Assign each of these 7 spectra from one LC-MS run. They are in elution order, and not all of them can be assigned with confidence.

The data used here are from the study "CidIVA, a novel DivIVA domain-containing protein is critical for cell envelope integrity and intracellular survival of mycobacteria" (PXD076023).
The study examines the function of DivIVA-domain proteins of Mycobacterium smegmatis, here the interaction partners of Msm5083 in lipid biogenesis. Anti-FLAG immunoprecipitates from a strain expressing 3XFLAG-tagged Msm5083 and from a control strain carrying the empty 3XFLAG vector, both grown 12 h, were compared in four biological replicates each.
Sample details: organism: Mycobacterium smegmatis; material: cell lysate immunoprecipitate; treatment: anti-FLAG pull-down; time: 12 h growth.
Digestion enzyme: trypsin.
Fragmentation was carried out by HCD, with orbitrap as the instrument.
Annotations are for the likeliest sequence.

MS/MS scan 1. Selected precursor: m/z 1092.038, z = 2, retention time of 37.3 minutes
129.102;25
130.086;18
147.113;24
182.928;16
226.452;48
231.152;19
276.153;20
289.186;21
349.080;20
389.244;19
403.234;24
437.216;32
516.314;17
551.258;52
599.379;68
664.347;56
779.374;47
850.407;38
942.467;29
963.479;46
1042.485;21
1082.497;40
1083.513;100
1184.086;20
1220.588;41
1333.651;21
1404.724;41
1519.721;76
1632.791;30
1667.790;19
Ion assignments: 129.102 y1-H2O; 130.086 y1-NH3; 147.113 y1; 289.186 y3; 403.234 y4; 437.216 b4; 516.314 y5; 551.258 b5; 664.347 b6; 779.374 b7; 850.407 b8; 942.467 y17++; 963.479 b9; 1083.513 prec-NH3++; 1220.588 y11; 1333.651 y12; 1404.724 y13; 1519.721 y14; 1632.791 y15; 1667.790 b15
Top hit: LGEHNIDALEGNEQFINAAK 0.75

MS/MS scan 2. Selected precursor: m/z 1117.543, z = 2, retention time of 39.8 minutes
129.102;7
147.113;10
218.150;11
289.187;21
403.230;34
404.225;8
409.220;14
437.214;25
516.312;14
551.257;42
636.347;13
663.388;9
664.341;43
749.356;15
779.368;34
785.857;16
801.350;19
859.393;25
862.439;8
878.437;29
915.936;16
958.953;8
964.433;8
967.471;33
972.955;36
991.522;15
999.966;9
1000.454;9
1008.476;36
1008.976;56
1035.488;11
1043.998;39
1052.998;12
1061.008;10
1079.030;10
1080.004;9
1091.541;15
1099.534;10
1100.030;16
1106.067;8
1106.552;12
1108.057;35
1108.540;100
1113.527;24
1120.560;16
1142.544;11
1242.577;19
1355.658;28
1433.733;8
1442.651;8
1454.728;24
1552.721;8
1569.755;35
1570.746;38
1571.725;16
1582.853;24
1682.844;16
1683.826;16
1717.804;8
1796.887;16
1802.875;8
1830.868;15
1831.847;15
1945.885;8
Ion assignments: 129.102 y1-H2O; 147.113 y1; 218.150 y2; 409.220 a4; 437.214 b4; 551.257 b5; 636.347 a6; 664.341 b6; 999.966 b18-H2O++; 1000.454 b18-NH3++; 1008.976 b18++; 1035.488 b19-H2O++; 1061.008 y19++; 1108.540 prec-H2O++; 1570.746 y14; 1683.826 y15
Top hit: LGEHNINVLEGNEQFVNSAK with a sodium ion in place of a proton (+21.982 Da) (unlocalised) 0.40

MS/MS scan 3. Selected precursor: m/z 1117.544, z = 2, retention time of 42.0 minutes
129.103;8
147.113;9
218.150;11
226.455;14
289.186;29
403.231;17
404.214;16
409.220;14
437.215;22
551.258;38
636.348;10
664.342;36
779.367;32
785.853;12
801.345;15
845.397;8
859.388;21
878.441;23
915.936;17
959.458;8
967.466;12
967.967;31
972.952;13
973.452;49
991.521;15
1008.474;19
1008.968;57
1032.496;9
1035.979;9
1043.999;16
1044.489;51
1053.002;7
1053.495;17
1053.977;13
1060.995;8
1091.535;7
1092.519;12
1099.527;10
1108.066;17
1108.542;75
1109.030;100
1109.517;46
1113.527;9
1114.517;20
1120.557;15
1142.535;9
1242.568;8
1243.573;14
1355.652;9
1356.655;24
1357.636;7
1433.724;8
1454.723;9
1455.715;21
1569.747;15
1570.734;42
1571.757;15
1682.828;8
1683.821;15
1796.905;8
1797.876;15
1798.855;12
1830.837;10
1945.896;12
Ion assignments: 129.103 y1-H2O; 147.113 y1; 218.150 y2; 409.220 a4; 437.215 b4; 551.258 b5; 636.348 a6; 664.342 b6; 959.458 y17-NH3++; 967.967 y17++; 1008.968 b18++; 1032.496 y18++; 1035.979 b19-NH3++; 1044.489 b19++; 1060.995 y19++; 1108.542 prec-H2O++; 1109.030 prec-NH3++; 1357.636 y12; 1569.747 b14; 1570.734 y14; 1683.821 y15; 1797.876 y16; 1798.855 b16-NH3
Top hit: LGEHNINVLEGNEQFVNSAK with a sodium ion in place of a proton (+21.982 Da) (unlocalised) 0.90

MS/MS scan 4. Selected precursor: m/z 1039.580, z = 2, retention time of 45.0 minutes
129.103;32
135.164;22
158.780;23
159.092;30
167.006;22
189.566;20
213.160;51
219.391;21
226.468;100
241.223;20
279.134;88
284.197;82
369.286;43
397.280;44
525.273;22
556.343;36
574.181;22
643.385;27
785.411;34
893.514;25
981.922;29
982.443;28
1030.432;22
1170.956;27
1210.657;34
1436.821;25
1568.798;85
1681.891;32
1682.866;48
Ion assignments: 129.103 y1-H2O; 213.160 b2; 284.197 b3; 369.286 a4; 397.280 b4; 556.343 y6; 643.385 y7; 893.514 y9; 1210.657 y12; 1568.798 y16; 1681.891 y17
Top hit: VLALLGDSVTTDHISPAGAIK 0.90
Formula: C92H156N24O30

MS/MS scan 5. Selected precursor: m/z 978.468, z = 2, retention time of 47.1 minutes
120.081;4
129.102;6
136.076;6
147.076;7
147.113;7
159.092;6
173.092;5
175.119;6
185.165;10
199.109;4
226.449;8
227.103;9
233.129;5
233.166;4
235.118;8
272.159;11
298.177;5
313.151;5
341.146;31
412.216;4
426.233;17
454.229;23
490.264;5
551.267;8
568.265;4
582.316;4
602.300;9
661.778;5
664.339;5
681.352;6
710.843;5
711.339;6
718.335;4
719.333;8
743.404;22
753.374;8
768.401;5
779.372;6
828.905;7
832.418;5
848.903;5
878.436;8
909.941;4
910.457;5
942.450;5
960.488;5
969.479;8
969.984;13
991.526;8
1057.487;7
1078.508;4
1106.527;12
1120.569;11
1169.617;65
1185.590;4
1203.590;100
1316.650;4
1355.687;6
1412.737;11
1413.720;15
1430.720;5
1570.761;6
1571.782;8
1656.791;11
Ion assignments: 120.081 F immonium; 272.159 a3; 551.267 b5; 664.339 b6; 779.372 b7; 828.905 y15++; 878.436 b8; 969.479 prec-H2O++; 969.984 prec-H2O++ iso1; 991.526 b9; 1078.508 y10; 1120.569 b10; 1656.791 y15
Top hit: LGEHNIDVLEGGEQFIDA 0.70

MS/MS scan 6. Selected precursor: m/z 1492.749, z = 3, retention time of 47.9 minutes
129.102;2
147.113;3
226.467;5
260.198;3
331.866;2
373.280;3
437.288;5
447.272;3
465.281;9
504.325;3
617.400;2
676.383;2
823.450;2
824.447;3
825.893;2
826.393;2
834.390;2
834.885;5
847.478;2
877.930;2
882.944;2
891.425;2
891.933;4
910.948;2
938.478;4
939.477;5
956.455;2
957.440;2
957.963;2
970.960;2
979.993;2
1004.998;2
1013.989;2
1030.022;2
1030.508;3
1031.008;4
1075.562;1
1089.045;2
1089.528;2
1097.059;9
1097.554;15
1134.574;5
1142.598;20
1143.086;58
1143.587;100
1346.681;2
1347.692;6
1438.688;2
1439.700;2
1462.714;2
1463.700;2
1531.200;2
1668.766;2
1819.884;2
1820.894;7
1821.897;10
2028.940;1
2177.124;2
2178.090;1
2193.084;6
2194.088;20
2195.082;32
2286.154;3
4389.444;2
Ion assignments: 129.102 y1-H2O; 147.113 y1; 260.198 y2; 373.280 y3; 504.325 y4; 617.400 y5; 1075.562 y9; 1097.059 b20++; 1097.554 b20++ iso1; 1142.598 y20++; 1347.692 y12; 1819.884 y16; 2193.084 b20
Top hit: LGEHNIDVLEGNEQFINAAKIITHPNFNGNTLDN(deam)DIMLIK 0.40; LGEHNIDVLEGNEQFINAAKIITHPNFN(deam)GNTLDNDIMLIK 0.10; LGEHNIDVLEGNEQFINAAKIITHPNFNGN(deam)TLDNDIMLIK 0.05

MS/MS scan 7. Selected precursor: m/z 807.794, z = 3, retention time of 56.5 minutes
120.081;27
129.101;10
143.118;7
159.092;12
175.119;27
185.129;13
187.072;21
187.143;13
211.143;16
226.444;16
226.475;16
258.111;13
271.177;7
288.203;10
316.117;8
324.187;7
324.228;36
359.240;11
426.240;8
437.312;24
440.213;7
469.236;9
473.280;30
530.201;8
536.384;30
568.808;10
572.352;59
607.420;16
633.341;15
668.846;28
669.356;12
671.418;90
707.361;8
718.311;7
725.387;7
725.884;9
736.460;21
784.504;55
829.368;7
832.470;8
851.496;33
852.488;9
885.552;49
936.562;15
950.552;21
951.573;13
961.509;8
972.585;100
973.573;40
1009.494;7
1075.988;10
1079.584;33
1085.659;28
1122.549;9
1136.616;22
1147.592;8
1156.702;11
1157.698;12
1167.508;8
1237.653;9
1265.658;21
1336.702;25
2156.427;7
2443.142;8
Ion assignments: 175.119 y1; 185.129 int. AL; 187.072 int. EG; 211.143 b2; 258.111 int. GEA; 271.177 y2-NH3; 288.203 y2; 324.228 b3; 359.240 y3; 437.312 b4; 473.280 y4; 536.384 b5; 572.352 y5; 607.420 b6; 671.418 y6; 736.460 b7; 784.504 y7; 851.496 b8; 885.552 y8; 950.552 b9; 972.585 y9; 1079.584 b10; 1085.659 y10; 1136.616 b11; 1156.702 y11; 1157.698 y11 iso1; 1265.658 b12; 1336.702 b13
Top hit: PLLIVAEDVEGEALSTLVVNAIR 0.99
Formula: C108H185N27O35